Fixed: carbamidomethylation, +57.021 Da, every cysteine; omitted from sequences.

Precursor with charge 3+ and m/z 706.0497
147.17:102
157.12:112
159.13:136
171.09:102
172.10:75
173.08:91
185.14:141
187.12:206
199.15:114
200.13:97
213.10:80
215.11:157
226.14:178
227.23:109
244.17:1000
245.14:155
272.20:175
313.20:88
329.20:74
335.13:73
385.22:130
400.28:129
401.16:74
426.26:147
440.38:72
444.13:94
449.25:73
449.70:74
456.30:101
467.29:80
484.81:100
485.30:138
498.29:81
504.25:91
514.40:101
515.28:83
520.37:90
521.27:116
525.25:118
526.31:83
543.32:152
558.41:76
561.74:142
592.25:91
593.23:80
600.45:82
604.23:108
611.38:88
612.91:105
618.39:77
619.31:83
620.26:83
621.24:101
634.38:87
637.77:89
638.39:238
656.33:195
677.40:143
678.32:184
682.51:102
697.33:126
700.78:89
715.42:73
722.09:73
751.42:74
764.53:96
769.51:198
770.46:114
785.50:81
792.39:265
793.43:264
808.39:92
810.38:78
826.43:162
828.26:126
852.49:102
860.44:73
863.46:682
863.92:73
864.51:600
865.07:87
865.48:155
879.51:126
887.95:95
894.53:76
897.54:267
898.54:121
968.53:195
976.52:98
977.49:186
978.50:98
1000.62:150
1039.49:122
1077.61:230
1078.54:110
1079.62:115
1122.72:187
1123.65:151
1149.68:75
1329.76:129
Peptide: TGLGDVLIGAAATIADYNGVPK
Match probability: 99%
Alternatives: none close
Mods: none
Molecular formula: C94H154N24O31
Calculated mass: 2115.1212 Da
Precursor error: +2.9 ppm
Backbone bonds with an ion: 19 of 21
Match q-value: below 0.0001
Protein's organism: Nitrosopumilus maritimus
Precursor neutral mass: 2115.127 Da
Order not fixed by the main ion series: T1-G2, D5-V6
Fragment annotation:
147.17  y1
244.17  y2
400.28  y4
514.40  y5
677.40  y6
792.39  y7
863.46  y8
976.52  y9
1077.61  y10
894.53  y18(2+)
159.13  b2
272.20  b3
329.20  b4
543.32  b6
656.33  b7
769.51  b8
826.43  b9
897.54  b10
449.25  b10(2+)
968.53  b11
484.81  b11(2+)
520.37  b12(2+)
887.95  b19(2+)
226.14  y2-H2O
722.09  y15-H2O(2+)
426.26  b5-H2O
525.25  b6-H2O
638.39  b7-H2O
751.42  b8-H2O
879.51  b10-H2O
618.39  b14-H2O(2+)
770.46  b8 isotope
898.54  b10 isotope
1078.54  y10 isotope

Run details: Biological source: Nitrosopumilus maritimus SCM1. Conditions of this sample: strain: SCM1; material: whole cells; medium: trace metal clean medium with 1 mM ammonia. Peptides were produced with trypsin as the protease. Mass spectrometer used: Orbitrap Fusion. Expect fragment mass errors of up to 0.5 m/z.